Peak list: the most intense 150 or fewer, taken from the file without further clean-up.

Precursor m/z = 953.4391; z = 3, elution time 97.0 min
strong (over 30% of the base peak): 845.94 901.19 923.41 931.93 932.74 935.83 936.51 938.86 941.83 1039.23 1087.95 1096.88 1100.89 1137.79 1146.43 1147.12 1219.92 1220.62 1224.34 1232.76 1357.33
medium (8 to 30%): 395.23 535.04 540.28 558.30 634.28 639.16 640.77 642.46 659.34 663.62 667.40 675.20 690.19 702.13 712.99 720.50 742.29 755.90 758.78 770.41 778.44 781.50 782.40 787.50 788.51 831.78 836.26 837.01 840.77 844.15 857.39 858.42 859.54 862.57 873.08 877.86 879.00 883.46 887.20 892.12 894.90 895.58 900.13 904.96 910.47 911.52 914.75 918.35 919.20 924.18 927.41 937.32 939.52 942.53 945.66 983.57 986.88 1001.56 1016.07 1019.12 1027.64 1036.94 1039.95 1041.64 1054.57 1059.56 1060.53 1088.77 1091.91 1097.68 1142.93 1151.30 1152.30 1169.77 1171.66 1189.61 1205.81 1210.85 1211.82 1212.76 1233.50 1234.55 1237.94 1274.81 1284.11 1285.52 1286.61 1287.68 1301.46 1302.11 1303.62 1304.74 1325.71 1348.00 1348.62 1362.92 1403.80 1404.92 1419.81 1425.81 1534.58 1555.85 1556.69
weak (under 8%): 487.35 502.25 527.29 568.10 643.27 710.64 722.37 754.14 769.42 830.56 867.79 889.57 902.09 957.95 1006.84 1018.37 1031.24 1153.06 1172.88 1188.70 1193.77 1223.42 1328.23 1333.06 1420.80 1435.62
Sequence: GEAYFVDSNSVRVMDENSAQTYTFK
Match confidence: almost certain
PTMs: none | Molecular formula: C124H184N32O44S | Calculated mass: 2857.2865 Da | Mass error: +3.1 ppm | Cleavages seen: 18 of 24 | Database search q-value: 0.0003 | From protein: Dihydrolipoyl dehydrogenase (pdhD, P21880) | Location: 117-141 | Order not fixed by the main ion series: G1-A3, S8-N9, V11-R12, T23-K25
Peak identities: y3 395.23 | y4-H2O or a5 540.28 | y4 558.30 | b5 568.10 | y5 659.34 | b12 2+ 663.62 | b6 667.40 | b13 2+ 712.99 | b14 2+ 778.44 | b7 782.40 | y6 787.50 | y6 M+1 788.51 | y7 858.42 | y7 M+1 859.54 | y22 3+ 867.79 | y15 2+ 894.90 | y16 2+ 938.86 | y8 945.66 | y18 2+ 1039.23 | y9 1059.56 | y19 2+ 1096.88 | b20 2+ 1100.89 | y20 2+ 1146.43 | y10 1188.70 | y21 2+ 1219.92 | b22 2+ 1232.76 | y11 1303.62 | b12 1325.71 | b14 1555.85

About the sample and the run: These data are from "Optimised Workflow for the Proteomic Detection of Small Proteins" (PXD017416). This one is from Bacillus subtilis subsp. subtilis str. 168. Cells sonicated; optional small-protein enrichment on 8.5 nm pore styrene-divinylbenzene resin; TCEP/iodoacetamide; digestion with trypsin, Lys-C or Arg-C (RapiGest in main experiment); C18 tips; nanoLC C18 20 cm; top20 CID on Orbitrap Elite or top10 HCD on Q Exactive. Experimental condition: strain: 168 trp+; material: cells; extract: Lys-C digest; method: LTQ Orbitrap Elite, CID. Cleavage enzyme: trypsin. Frag. method: CID. MS2 resolution: low (0.5 m/z tolerance).